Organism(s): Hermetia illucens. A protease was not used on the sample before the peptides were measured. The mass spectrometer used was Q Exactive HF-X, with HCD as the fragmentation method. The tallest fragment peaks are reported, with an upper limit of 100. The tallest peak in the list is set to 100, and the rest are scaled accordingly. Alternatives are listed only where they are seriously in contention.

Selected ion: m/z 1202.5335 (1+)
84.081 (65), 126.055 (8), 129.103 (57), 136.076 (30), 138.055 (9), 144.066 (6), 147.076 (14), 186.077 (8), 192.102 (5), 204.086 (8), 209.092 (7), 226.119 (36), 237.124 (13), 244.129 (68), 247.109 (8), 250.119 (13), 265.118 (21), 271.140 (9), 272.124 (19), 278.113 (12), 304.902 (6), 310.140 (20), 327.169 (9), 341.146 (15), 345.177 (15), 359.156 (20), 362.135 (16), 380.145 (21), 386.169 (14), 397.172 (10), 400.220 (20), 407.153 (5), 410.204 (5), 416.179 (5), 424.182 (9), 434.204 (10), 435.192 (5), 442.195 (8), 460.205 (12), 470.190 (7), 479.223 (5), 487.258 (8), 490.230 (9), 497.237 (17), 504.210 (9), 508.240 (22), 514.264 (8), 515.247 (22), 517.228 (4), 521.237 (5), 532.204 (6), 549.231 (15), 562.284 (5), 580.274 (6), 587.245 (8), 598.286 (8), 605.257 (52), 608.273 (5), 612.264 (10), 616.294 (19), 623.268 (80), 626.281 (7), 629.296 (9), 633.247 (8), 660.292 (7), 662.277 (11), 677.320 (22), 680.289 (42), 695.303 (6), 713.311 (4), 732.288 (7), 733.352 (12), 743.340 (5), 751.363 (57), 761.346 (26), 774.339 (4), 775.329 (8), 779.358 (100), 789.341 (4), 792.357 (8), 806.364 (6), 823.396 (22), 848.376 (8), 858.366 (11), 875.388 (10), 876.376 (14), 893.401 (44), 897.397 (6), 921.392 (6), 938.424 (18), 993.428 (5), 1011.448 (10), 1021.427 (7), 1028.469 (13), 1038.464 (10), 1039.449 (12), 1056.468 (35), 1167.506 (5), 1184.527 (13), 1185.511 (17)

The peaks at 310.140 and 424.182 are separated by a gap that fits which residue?
Observed difference: 114.042. Matching residue: asparagine (N). Residue mass: 114.043.

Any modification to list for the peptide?
No, none to report.

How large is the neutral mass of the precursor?
The value is 1201.526 Da, the product of (m/z − 1.00728) and 1.

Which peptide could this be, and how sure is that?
{"YTDKDGVNYQ": "99%"}

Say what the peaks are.
779.358 → b7
623.268 → b5
244.129 → internal DK
84.081 → immonium K-NH3
751.363 → a7
605.257 → b5-H2O
893.401 → b8
680.289 → b6
1056.468 → b9
136.076 → immonium Y
761.346 → b7-H2O
508.240 → b4
823.396 → y7
265.118 → b2
380.145 → b3
310.140 → y2
400.220 → internal KDGV
359.156 → internal DKD
272.124 → internal DGV
938.424 → y8
1185.511 → precursor-NH3
345.177 → internal TDK
147.076 → y1
876.376 → b8-NH3
386.169 → internal DGVN
1028.469 → a9
237.124 → a2
1184.527 → precursor-H2O
250.119 → internal NY-CO
278.113 → internal NY
460.205 → internal TDKD
662.277 → b6-H2O
875.388 → b8-H2O
434.204 → internal GVNY
327.169 → internal TDK-H2O
271.140 → internal GVN
424.182 → y3
806.364 → y7-NH3
695.303 → y6
921.392 → y8-NH3
580.274 → y5
416.179 → internal DKDG

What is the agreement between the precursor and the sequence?
Against the calculated m/z of 1202.5324, the error is +0.9 ppm.

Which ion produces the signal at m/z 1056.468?
The ion b9 accounts for m/z 1056.468: the first 9 residues (YTDKDGVNY), charge 1+.